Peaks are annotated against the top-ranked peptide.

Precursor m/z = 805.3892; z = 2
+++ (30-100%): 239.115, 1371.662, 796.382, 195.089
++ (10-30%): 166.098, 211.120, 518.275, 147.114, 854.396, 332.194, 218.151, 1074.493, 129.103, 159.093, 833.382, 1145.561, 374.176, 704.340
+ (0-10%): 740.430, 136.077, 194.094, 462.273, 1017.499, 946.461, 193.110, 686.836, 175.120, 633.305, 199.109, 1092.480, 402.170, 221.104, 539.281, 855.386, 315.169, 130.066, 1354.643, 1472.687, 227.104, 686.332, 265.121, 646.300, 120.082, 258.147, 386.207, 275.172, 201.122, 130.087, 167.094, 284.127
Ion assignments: 147.114 is y1; 218.151 is y2; 332.194 is y3; 518.275 is y4; 633.305 is y5; 704.340 is y6; 833.382 is y7; 946.461 is y8; 1017.499 is y9; 1145.561 is y11; 1371.662 is y13; 686.332 is y13 2+; 239.115 is b2; 129.103 is y1-H2O; 130.087 is y1-NH3; 201.122 is y2-NH3; 315.169 is y3-NH3; 1354.643 is y13-NH3; 221.104 is b2-H2O; 646.300 is b7-H2O; 1074.493 is b11-H2O; 211.120 is a2; 796.382 is parent-H2O 2+; 199.109 is internal TP; 227.104 is internal PE; 284.127 is internal PEG; 539.281 is internal PEGAAL; 159.093 is W immonium; 686.836 is y13 2+ isotope
Assignment: HTPEGAALEADWNAK (0.99)
Mods: none
Formula: C70H104N20O24
Intensity explained: 71%
Bond coverage: 11 of 14
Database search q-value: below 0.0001
Precursor neutral mass: 1608.764 Da
Stretches of unproven order: H1-T2, P3-E4, G5-A6

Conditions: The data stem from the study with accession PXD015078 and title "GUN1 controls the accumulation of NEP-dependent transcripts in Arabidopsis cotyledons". The sample was taken from Arabidopsis thaliana. Sample details: strain: Col-0; genotype: wild type; material: seedlings (cotyledons); treatment: lincomycin; time: 6 days after sowing; extract: soluble protein fraction. Digestion was done with trypsin. The peptides were measured on Q Exactive.